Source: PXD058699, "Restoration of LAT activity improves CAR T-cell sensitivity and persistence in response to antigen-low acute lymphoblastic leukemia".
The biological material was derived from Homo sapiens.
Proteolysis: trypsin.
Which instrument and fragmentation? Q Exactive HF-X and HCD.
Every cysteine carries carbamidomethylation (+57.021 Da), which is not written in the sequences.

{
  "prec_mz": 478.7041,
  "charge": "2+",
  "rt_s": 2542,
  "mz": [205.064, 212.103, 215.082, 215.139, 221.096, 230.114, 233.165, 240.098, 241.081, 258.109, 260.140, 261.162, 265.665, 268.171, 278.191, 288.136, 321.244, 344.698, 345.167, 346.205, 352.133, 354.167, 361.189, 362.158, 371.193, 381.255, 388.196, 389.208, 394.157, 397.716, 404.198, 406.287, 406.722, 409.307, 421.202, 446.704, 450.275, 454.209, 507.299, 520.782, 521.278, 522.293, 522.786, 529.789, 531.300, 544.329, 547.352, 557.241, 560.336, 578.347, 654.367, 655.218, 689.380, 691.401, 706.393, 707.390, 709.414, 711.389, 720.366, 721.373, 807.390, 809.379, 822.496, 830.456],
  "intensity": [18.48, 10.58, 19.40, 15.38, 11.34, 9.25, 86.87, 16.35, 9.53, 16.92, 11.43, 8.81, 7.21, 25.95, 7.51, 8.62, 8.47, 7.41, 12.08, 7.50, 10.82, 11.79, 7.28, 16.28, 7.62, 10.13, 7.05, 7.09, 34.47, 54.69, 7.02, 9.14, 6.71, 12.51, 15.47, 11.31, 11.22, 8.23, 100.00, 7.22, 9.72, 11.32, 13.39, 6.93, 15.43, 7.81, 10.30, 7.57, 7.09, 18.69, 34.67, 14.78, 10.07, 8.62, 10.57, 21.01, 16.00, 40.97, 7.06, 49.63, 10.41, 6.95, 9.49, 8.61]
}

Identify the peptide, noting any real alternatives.
M(+15.99)GFGS(+79.97)ISR(+6.02)
P(correct): 0.98

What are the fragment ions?
b2 (205.064) | y2 (268.171) | b3-CH4SO (288.136) | b3 (352.133) | y3 (381.255) | p-CH4SO^2+ (446.704) | y4-H3PO4 (450.275) | y5-H3PO4 (507.299) | y6-H3PO4 (654.367) | y7-H3PO4 (711.389)

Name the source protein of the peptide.
Kazrin (KAZN, Q674X7), residues 383 to 390.

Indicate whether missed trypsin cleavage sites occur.
Count: 0.